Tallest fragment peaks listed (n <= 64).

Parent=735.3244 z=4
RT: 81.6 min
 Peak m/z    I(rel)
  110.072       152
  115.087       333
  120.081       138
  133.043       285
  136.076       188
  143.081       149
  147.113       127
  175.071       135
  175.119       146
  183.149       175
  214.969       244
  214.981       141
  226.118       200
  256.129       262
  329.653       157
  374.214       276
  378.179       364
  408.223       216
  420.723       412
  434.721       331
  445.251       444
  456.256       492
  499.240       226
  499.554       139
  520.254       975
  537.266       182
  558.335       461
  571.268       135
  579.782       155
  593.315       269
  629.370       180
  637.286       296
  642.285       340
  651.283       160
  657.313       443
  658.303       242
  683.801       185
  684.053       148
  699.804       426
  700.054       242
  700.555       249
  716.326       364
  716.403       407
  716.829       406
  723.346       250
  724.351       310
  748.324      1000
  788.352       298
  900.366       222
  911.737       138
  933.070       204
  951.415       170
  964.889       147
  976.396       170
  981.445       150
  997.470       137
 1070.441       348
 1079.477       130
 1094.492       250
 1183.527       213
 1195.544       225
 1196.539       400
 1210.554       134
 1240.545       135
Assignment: AAPQM[Oxidation]REPIESGC[Carbamidomethyl]PDGFQYMHPTM[Oxidation]R (secure)
Elemental formula: C123H188N36O40S4; Error: +0.6 ppm; Intensity explained: 43%; Measured neutral mass: 2937.268 Da; Stretches of unproven order: P3-I9, S11-C13, G16-F17, P22-M24
Annotated peaks:
748.32 y12++
520.25 y4
456.26 y4-CH4SO
657.31 y5
699.80 y11++
716.83 y12-CH4SO++ isotope
716.33 y12-CH4SO++
642.29 y10++
115.09 a2
724.35 y6-CH4SO
788.35 y6
133.04 immonium C(cam)
593.32 y5-CH4SO
900.37 y15++
136.08 immonium Y
951.42 y7
110.07 immonium H
143.08 b2
964.89 y16++
175.12 y1
120.08 immonium F
1079.48 y8

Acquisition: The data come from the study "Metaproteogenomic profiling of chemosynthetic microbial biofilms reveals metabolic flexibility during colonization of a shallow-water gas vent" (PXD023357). The proteins were cleaved with trypsin.